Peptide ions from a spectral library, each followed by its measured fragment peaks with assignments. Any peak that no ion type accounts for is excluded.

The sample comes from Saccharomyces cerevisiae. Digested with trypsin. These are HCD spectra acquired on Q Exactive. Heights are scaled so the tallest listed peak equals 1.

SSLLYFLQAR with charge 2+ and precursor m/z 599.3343
84.0448[0.07] "immonium Q-NH3"; 86.0969[1.00] "immonium L/I"; 101.0710[0.08] "immonium Q"; 120.0806[0.11] "immonium F";
147.0751[0.06] "a2+"; 175.0709[0.08] "b2+"; 175.1182[0.27] "y1+"; 270.1443[0.63] "b3-H2O+";
288.1551[0.25] "b3+"; 374.2121[0.09] "y3+"; 634.3702[0.40] "y5+"; 797.4307[0.66] "y6+";
910.5182[0.30] "y7+"
Certainty: 0.99

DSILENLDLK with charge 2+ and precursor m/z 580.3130
86.0967[1.00] "immonium L/I"; 129.1020[0.04] "y1-H2O+"; 147.1115[0.04] "y1+"; 175.0700[0.03] "a2+";
203.0651[0.05] "b2+"; 260.1948[0.04] "y2+"; 298.1388[0.17] "b3-H2O+"; 316.1505[0.04] "b3+";
375.2218[0.04] "y3+"; 602.3450[0.05] "y5+"; 731.3940[0.20] "y6+"; 844.4758[0.24] "y7+"
Certainty: 0.99

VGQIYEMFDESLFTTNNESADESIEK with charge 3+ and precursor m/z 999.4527
276.1549[0.44] "y2+"; 285.1538[1.00] "b3+"; 389.2355[0.13] "y3+"; 398.2395[0.19] "b4+";
476.2715[0.48] "y4+"; 561.3038[0.19] "b5+"; 605.3143[0.40] "y5+"; 690.3395[0.19] "b6+";
720.3350[0.15] "y6+"; 791.3765[0.47] "y7+"; 878.4058[0.96] "y8+"; 1007.4429[0.22] "y9+";
1121.4908[0.56] "y10+"; 1235.5287[0.50] "y11+"; 1281.5396[0.48] "b11-H2O+"; 1319.5591[0.20] "y12-NH3+";
1336.5776[0.45] "y12+"; 1437.6317[0.46] "y13+"; 1567.6835[0.16] "y14-NH3+"; 1584.6954[0.19] "y14+"
Certainty: 0.99

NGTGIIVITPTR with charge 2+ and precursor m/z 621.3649
86.0968[0.71] "immonium L/I"; 312.1289[0.30] "b4-H2O+"; 313.1120[0.13] "b4-NH3+"; 330.1399[0.13] "b4+";
373.2175[0.13] "y3+"; 426.1967[0.16] "b5-NH3+"; 443.2222[0.12] "b5+"; 474.2658[0.43] "y4+";
587.3497[0.51] "y5+"; 686.4138[0.93] "y6+"; 799.4984[1.00] "y7+"; 912.5736[0.16] "y8+";
969.6033[0.57] "y9+"
Certainty: 0.99

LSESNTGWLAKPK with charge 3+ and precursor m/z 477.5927
102.0548[0.05] "immonium E"; 129.1021[0.75] "y1-H2O+"; 130.0853[0.06] "y1-NH3+"; 147.1122[0.26] "y1+";
159.0914[0.35] "immonium W"; 173.1275[0.32] "a2+"; 183.1117[0.07] "b2-H2O+"; 189.0865[0.16] "int SE-CO";
200.1387[0.06] "int AK"; 201.1231[0.29] "b2+"; 217.0814[0.08] "int SE"; 226.1539[0.44] "y2-H2O+";
244.1650[1.00] "y2+"; 372.2592[0.19] "y3+"; 443.2964[0.27] "y4+"; 542.3024[0.25] "y10-H2O++";
556.3776[0.33] "y5+"; 606.8194[0.08] "y11-H2O++"; 742.4640[0.19] "y6+"; 799.4789[0.16] "y7+";
1101.6138[0.06] "y10+"
Certainty: 0.99

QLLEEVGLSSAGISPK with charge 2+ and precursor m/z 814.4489
129.1020[0.14] "y1-H2O+"; 147.1126[0.17] "y1+"; 214.1544[0.72] "a2+"; 215.1391[0.15] "int LE-CO";
242.1499[0.40] "b2+"; 243.1330[0.43] "int LE"; 244.1647[0.13] "y2+"; 331.1979[0.19] "y3+";
355.2327[0.17] "b3+"; 372.1783[0.13] "int LEE"; 467.2482[0.10] "b4-NH3+"; 501.3029[0.10] "y5+";
595.3058[0.10] "b5-H2O+"; 746.4031[0.38] "y8+"; 805.4467[0.17] "precursor-H2O++"; 859.4885[0.33] "y9+";
916.5063[1.00] "y10+"; 1015.5738[0.41] "y11+"; 1144.6222[0.32] "y12+"; 1273.6593[0.35] "y13+";
1386.7505[0.41] "y14+"
Certainty: 0.99